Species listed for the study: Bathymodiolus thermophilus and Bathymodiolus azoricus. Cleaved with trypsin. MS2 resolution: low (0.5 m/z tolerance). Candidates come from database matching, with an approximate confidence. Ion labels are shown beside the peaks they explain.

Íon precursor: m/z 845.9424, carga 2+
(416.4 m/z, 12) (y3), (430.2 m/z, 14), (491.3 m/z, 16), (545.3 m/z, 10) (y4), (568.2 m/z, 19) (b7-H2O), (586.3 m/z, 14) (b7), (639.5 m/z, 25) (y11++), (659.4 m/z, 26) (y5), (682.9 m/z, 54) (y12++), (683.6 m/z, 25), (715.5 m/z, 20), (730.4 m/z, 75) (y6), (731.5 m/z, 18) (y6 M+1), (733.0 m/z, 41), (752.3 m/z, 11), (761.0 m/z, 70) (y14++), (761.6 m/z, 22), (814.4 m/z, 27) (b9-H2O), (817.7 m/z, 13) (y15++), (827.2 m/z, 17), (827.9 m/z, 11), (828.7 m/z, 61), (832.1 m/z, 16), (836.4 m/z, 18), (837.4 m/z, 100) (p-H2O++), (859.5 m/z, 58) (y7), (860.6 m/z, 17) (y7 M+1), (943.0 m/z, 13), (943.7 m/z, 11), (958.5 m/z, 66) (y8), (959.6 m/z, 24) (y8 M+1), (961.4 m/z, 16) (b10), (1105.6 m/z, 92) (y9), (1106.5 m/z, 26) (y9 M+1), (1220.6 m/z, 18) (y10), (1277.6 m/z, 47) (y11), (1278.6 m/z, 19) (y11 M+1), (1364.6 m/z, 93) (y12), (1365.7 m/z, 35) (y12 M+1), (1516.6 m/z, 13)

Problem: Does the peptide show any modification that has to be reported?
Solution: The answer is no.

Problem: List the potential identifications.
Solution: GLGVSGDFVEANELKR (confident, 99%)

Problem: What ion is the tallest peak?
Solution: m/z 837.4 is assigned as p-H2O++, that is, the whole peptide after loss of water.

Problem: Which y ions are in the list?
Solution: y3, y4, y5, y6, y7, y8, y9, y10, y11, y12, y14 and y15.